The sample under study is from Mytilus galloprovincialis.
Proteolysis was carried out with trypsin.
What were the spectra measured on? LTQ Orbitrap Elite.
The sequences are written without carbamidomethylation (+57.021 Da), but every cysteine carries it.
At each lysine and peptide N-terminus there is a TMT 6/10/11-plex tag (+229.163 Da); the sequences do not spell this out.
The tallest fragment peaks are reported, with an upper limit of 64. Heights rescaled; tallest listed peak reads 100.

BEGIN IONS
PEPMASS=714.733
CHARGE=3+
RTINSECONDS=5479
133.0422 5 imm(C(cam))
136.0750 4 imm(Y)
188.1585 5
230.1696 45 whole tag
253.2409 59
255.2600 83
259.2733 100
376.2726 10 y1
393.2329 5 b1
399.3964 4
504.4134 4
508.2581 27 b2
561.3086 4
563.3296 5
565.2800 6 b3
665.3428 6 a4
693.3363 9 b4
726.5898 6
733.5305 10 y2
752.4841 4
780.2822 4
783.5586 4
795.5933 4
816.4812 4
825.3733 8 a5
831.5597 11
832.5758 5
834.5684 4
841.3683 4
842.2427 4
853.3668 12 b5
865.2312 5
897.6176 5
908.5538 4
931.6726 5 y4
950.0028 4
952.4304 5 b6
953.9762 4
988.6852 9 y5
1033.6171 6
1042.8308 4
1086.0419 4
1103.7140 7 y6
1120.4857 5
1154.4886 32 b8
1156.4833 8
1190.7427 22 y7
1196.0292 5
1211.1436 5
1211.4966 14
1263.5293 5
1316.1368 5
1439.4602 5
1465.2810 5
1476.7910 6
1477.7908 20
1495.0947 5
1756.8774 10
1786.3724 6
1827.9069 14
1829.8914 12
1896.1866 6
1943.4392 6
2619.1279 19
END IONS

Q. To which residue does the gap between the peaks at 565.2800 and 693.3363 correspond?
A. Observed difference: 128.0563. Matching residue: glutamine (Q). Residue mass: 128.0586.

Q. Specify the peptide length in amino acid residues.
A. Peptide length = 13 residues.

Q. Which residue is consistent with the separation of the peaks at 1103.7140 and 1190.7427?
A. The gap equals 87.0287 and corresponds to serine (S), which has a residue mass of 87.0320.

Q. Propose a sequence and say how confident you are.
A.
#1 YDGQCVSDGVVKK: 99%